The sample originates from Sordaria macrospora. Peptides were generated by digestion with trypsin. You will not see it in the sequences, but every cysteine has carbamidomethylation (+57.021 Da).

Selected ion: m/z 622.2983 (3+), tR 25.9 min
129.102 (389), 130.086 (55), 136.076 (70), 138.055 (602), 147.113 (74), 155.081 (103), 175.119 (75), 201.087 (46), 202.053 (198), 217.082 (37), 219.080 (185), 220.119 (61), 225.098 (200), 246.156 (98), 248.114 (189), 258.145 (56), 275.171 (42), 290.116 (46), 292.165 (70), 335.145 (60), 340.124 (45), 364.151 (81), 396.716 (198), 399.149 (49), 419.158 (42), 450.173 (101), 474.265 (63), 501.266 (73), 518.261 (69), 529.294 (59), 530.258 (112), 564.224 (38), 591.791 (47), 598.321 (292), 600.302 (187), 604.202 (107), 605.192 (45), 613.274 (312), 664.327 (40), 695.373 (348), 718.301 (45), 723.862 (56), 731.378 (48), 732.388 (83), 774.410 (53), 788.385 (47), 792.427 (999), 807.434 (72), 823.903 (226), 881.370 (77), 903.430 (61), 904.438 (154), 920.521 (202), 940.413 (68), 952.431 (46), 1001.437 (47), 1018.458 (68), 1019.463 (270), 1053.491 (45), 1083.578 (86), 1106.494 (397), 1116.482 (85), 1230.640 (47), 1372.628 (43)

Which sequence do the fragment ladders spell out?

Precursor m/z 622.2983 at 3+ works out to 1863.873 Da neutral mass.

Take water plus a proton (19.018) as the start and read the y series from the C-terminus:
y1 147.113: +128.095 = K
y2 275.171: +128.058 = Q
y4 501.266: +226.095 = tentatively E + P, order unknown
y5 598.321: +97.055 = P
y6 695.373: +97.052 = P
y7 792.427: +97.054 = P
y8 920.521: +128.094 = K
y9 1083.578: +163.057 = Y
y10 1230.640: +147.062 = F
From the final y ion to the whole peptide (MH+): 634.24 = an open gap

b series | from N-terminus | start H+ (1.007):
b2 219.080: +218.073 = tentatively A + M(+15.99), or M + S, order unknown
b3 290.116: +71.036 = A
b4 419.158: +129.042 = E

b 419.158 plus y 1230.640 differs from the neutral mass plus two protons by 216.09 = tentatively D + T, or E + S, order unknown

Reading, N- to C-terminus: {218.073}AE{216.09}FYKPPP{226.095}QK (unresolved stretches are given as masses).

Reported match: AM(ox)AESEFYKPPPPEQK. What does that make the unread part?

- AM(ox): calculated 218.073, observed 218.073
- SE: calculated 216.075, observed 216.09
- PE: calculated 226.095, observed 226.095
Peptide mass: 1863.871 Da (calculated).

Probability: 99%
Identified fragments:
  129.102 y1-H2O
  130.086 y1-NH3
  136.076 imm Y
  147.113 y1
  155.081 b2-CH4SO
  219.080 b2
  258.145 y2-NH3
  275.171 y2
  290.116 b3
  292.165 int PPP
  364.151 int SEF
  396.716 y7 2+
  419.158 b4
  501.266 y4
  518.261 int PPPPE
  598.321 y5
  695.373 y6
  718.301 b7-CH4SO
  723.862 y12 2+
  774.410 y7-H2O
  788.385 y13 2+
  792.427 y7
  823.903 y14 2+
  881.370 b8-CH4SO
  920.521 y8
  1083.578 y9
  1230.640 y10